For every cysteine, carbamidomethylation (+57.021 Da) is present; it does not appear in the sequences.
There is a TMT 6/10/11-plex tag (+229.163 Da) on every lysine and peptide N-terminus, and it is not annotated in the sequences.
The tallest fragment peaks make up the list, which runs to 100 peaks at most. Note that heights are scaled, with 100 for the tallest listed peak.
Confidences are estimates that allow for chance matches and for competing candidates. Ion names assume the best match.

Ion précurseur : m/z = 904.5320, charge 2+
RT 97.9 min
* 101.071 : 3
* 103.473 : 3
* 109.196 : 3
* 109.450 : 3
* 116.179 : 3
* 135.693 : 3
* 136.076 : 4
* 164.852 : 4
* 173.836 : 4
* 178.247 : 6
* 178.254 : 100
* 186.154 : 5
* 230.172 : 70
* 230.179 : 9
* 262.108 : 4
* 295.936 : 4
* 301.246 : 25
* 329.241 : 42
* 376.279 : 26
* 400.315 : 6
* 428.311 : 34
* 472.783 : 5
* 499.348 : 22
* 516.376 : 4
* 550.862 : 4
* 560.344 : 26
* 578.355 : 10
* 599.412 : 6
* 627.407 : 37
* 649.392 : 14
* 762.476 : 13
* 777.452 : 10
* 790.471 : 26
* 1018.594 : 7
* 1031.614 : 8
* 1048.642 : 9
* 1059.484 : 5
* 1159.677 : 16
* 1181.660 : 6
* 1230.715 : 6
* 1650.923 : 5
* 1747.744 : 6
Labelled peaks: 376.279 [y1+]; 578.355 [y2+]; 649.392 [y3+]; 777.452 [y4+]; 1018.594 [y6+]; 1181.660 [y7+]; 329.241 [b1+]; 428.311 [b2+]; 499.348 [b3+]; 627.407 [b4+]; 790.471 [b5+]; 1031.614 [b7+]; 1159.677 [b8+]; 1230.715 [b9+]; 560.344 [y2-H2O+]; 301.246 [a1+]; 400.315 [a2+]; 599.412 [a4+]; 762.476 [a5+]; 101.071 [Q immonium]; 136.076 [Y immonium]; 230.172 [intact tag]
Best match: VVAQYLQQAW(ox)K
Posterior probability: 90%
Molecular formula: C79[13C]8H136N18[15N]2O21 | Calculated mass: 1807.0398 Da | Precursor error: +5.3 ppm | Explained intensity: 69% | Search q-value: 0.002 | Source protein: Extracellular solute-binding protein family 5 (Dhaf_3016, B8FZX8) | Taxon: Desulfitobacterium hafniense

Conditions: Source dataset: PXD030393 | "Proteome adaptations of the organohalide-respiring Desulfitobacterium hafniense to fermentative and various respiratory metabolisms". Biological source: Desulfitobacterium hafniense DCB-2. Sample conditions: strain: DCB-2; material: cells; extract: OFF-Gel peptide fraction; fraction: 12. Proteins were proteolysed with trypsin. The measurements used Orbitrap Fusion Lumos as the mass spectrometer and HCD for fragmentation.